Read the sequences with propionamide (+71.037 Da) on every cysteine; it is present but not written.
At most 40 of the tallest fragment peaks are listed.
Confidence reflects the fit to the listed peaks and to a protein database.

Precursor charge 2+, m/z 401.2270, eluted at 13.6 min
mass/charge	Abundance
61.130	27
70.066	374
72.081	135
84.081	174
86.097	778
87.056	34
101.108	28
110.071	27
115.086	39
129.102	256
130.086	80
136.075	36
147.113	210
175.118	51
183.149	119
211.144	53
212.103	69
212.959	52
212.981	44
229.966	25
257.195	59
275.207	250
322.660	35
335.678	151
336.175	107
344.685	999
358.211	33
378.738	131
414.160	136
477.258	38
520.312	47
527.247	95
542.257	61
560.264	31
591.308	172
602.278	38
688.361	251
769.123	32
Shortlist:
1. LPNSDKK | 98%
Modified residues: none; Precursor error: +0.3 ppm; Share of listed intensity explained: 84%; Bond coverage: 4 of 6; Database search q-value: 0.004; Order not fixed by the main ion series: N3-D5
Assignments: imm P at 70.066, imm K-NH3 at 84.081, imm L/I at 86.097, imm N at 87.056, imm K at 101.108, y_1-H2O at 129.102, y_1-NH3 at 130.086, y_1 at 147.113, a_2 at 183.149, b_2 at 211.144, int(PN) at 212.103, y_2-H2O at 257.195, y_2 at 275.207, y_6-H2O++ at 335.678, y_6-NH3++ at 336.175, y_6++ at 344.685, int(PNSD) at 414.160, b_5 at 527.247, int(PNSDK) at 542.257, y_5 at 591.308, y_6 at 688.361

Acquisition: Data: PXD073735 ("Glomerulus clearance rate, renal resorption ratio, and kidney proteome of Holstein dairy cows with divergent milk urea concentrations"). Sample origin: Bos taurus. Digestion of the proteins employed trypsin. The spectra were recorded on Q Exactive HF.